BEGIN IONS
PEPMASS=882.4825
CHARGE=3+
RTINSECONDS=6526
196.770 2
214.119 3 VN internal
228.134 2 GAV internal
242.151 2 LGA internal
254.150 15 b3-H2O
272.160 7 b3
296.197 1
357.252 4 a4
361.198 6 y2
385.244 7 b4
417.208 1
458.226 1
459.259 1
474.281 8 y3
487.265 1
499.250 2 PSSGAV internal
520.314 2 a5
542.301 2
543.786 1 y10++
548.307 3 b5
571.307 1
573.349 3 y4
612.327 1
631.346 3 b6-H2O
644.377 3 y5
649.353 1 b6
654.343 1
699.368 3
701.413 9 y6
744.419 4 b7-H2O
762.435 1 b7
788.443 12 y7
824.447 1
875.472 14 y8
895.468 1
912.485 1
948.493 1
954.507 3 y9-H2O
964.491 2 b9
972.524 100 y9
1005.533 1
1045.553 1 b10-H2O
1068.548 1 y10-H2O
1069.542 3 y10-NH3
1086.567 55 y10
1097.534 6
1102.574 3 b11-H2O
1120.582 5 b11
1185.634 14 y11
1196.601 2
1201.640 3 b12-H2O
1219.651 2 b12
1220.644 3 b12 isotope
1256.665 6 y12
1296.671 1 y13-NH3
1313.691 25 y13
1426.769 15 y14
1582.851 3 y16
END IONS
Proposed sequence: ASLLYTLSDVGVLGAVNPSSGAVLWR
Confidence: almost certain
Calculated monoisotopic mass: 2644.4225 Da | Precursor error: +1.2 ppm | Explained intensity: 92% | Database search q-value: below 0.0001 | From protein: ER membrane protein complex subunit 1 (SMACR_01299, A0A8S8ZUR7) | Measured neutral mass: 2644.426 Da | Order not fixed by the main ion series: A1-L3, S8-D9, W25-R26

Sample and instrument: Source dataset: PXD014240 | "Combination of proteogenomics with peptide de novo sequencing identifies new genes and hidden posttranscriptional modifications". The sample originates from Sordaria macrospora. The sample: strain: R19027 (wild type); genotype: wild type; genome: PRJNA391581; material: mycelium; time: 7 days; medium: BMM liquid medium; method: trypsin digestion, pH 8. Proteins were proteolysed with trypsin.